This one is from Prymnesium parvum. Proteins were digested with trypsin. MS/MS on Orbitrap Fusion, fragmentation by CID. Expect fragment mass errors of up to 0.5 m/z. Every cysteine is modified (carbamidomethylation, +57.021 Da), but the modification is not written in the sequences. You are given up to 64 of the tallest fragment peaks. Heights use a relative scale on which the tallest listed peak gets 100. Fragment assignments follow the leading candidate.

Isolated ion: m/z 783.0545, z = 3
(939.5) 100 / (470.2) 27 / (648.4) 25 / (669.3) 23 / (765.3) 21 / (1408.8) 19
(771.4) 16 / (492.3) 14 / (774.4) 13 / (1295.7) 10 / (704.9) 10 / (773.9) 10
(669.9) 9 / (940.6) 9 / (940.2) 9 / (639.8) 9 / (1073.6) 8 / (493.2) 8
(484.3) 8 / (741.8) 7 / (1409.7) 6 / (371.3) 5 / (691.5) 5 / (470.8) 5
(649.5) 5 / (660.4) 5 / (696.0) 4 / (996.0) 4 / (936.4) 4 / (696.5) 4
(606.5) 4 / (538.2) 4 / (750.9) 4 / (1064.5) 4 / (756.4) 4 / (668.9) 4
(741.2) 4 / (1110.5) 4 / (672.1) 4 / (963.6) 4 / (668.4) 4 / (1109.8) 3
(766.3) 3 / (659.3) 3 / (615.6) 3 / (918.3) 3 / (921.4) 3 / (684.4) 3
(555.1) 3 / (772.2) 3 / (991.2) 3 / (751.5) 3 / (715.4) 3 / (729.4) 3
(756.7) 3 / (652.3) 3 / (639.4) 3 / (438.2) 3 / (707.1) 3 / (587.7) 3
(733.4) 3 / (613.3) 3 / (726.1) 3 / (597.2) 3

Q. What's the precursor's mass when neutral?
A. Computed: 2346.142 Da. Method: (m/z − 1.00728) × 3.

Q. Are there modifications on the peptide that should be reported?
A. The answer is no.

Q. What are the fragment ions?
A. 939.5 -> y9; 470.2 -> b5 or y9^2; 648.4 -> b13^2; 1408.8 -> b14; 771.4 -> y7; 1295.7 -> b13; 704.9 -> b14^2; 639.8 -> b13-NH3^2 or b13-H2O^2; 484.3 -> y4; 1409.7 -> b14 iso1; 996.0 -> y19^2; 936.4 -> b9; 1110.5 -> b11; 1109.8 -> y11; 684.4 -> y6

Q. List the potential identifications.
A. AADVLEHSLSSQGLPASSIHGDR
Match confidence: 99%

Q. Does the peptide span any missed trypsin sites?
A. Zero.